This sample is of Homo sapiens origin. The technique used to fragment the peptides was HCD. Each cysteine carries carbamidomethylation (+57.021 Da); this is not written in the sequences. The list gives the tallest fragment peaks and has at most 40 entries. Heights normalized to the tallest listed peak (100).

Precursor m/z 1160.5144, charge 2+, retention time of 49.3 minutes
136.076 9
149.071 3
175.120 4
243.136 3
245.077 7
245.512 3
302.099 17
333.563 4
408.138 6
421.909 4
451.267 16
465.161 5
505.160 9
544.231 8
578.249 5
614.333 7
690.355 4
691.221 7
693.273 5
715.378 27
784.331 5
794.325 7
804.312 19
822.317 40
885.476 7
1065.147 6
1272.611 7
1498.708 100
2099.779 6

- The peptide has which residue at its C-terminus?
  R = arginine.

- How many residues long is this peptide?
  The peptide has 19 residues.

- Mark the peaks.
  175.120 y1 +R, 451.267 y3 +YI, 614.333 y4 +Y, 715.378 y5 +T, 885.476 y7 +GI, 1272.611 y10 +EEE, 1498.708 y12 +PE, 245.077 b2 +ED, 408.138 b3 +Y, 822.317 b7, 505.160 b4-H2O, 691.221 b6-H2O, 804.312 b7-H2O, 794.325 a7, 302.099 internal DEG, 465.161 internal YDEG, 136.076 immonium Y

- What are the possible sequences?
  EDYDEGLPEEEEGITYYIR
Certainty: firm, 99%